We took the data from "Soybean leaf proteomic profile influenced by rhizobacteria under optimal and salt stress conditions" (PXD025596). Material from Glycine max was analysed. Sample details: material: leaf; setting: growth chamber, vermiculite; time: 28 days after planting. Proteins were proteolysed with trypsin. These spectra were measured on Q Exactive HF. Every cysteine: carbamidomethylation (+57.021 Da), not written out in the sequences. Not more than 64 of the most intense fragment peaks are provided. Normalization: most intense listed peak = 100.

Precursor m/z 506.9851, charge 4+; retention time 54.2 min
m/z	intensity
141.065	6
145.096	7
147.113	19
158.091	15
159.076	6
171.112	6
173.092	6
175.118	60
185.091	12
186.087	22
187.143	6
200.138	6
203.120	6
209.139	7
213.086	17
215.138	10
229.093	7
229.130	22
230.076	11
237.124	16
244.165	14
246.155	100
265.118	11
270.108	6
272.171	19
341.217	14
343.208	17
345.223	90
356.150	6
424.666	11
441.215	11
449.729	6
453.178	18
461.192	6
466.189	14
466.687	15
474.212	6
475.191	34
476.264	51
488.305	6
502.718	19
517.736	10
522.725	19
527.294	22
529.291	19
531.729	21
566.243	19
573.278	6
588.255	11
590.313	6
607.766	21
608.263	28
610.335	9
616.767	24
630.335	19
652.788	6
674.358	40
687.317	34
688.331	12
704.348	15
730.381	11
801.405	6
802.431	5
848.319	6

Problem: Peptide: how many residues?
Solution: Residues: 20.

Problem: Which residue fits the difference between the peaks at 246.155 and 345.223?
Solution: A gap of 99.068 fits valine (V), residue mass 99.068.

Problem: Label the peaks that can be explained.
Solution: 175.118 = y1, 246.155 = y2, 345.223 = y3, 476.264 = y4, 704.348 = y7, 230.076 = b2, 848.319 = b8, 424.666 = b8++, 475.191 = b9++, 531.729 = b10++, 158.091 = y1-NH3, 229.130 = y2-NH3, 573.278 = y5-NH3, 687.317 = y7-NH3, 466.189 = b9-H2O++, 522.725 = b10-H2O++, 566.243 = b11-H2O++, 616.767 = b12-H2O++, 141.065 = internal-GT-H2O, 145.096 = internal-TA-CO, 159.076 = internal-GT, 171.112 = internal-VA, 173.092 = internal-TA, 186.087 = internal-AGG, 187.143 = internal-TL-CO, 215.138 = internal-TL, 229.093 = internal-GGN, 466.687 = b9-H2O++ 13C

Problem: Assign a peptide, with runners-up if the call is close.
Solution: DNEGHGTHTLSTAGGNMVAR
Match probability: 99%
Also possible: -

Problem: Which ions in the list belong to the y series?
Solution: y1, y2, y3, y4 and y7.

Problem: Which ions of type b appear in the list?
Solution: b2, b8, b9 and b10.

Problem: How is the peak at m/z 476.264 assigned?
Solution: The peak at m/z 476.264 comes from y4, that is, the last 4 residues (MVAR), charge 1+.